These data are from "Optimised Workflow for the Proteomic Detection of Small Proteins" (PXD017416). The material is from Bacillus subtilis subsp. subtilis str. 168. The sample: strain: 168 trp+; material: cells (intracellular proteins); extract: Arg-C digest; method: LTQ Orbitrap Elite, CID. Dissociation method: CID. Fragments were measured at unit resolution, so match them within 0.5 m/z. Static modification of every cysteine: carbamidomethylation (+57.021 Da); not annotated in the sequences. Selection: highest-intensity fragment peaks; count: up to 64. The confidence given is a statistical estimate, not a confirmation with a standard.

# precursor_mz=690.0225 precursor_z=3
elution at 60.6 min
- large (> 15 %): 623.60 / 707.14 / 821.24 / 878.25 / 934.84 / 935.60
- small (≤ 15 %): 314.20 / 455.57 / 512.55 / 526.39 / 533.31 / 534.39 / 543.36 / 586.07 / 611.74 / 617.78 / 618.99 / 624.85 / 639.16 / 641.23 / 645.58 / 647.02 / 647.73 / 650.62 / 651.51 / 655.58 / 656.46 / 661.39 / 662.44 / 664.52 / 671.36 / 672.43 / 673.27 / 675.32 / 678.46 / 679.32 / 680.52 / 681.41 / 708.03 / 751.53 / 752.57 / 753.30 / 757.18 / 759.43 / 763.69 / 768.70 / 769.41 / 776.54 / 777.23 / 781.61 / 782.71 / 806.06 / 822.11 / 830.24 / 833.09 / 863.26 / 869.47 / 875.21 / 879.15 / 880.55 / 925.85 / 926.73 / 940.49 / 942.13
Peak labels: 314.20 = b3+, 533.31 = y4+, 534.39 = y4+ 13C, 623.60 = y15+++, 650.62 = y10++, 656.46 = b6+, 680.52 = y5+, 681.41 = y5+ 13C, 707.14 = y11++, 752.57 = b7-NH3+, 763.69 = y12++, 781.61 = y6+, 821.24 = y13++, 878.25 = y14++, 934.84 = y15++
Best match: SLLNDILEFNKTFTEQR
Posterior probability: 99%
Mods: none | Chemical formula: C92H146N24O30 | Calculated monoisotopic mass: 2067.0637 Da | Precursor error: -8.7 ppm | Bonds covered: 9 of 16 | Organism: Bacillus subtilis | Order not fixed by the main ion series: S1-L2, E8-K11, T14-R17